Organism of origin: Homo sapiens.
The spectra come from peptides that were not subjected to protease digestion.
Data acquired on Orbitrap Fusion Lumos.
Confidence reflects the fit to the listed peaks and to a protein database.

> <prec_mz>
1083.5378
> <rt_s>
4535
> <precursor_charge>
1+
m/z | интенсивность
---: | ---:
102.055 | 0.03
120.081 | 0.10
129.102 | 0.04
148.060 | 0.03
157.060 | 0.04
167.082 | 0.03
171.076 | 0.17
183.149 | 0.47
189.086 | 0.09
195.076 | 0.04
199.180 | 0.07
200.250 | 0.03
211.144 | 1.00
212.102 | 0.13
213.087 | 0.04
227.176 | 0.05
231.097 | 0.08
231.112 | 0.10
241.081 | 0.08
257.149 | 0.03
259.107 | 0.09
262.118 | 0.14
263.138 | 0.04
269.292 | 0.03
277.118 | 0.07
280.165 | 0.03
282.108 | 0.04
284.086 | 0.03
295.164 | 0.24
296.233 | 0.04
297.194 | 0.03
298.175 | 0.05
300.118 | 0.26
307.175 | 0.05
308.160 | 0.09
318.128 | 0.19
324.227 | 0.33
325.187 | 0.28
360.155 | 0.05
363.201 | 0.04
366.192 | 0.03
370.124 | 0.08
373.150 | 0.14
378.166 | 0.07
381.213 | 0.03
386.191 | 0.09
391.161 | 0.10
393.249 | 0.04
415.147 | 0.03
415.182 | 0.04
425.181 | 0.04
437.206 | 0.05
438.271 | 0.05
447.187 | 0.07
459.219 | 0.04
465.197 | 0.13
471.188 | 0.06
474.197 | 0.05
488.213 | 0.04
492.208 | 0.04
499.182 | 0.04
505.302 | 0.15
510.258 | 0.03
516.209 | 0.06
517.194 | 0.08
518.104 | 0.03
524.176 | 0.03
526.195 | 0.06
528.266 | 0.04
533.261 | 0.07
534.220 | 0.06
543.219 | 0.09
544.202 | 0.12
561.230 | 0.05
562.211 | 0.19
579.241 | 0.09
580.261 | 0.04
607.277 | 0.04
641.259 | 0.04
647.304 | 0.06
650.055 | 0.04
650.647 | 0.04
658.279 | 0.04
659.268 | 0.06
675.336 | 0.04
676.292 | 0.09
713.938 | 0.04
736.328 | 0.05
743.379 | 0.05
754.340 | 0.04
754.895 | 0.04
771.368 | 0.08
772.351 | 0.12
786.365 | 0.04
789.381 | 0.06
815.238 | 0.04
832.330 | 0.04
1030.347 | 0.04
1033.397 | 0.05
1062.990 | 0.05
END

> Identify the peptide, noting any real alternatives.
STEFNPLIY, firm, 99%

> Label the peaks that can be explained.
ion	m/z
y2	295.164
y4	505.302
b2	189.086
b3	318.128
b4	465.197
b5	579.241
b6	676.292
b7	789.381
b4-H2O	447.187
b5-H2O	561.230
b5-NH3	562.211
b6-H2O	658.279
b6-NH3	659.268
b7-H2O	771.368
b7-NH3	772.351
a4	437.206
PLI internal	324.227
NPL internal	325.187
TEF-H2O internal	360.155
EFN-H2O internal	373.150
TEF internal	378.166
EFN internal	391.161
NPLI internal	438.271
EFNP internal	488.213
TEFN internal	492.208
immonium E	102.055
immonium F	120.081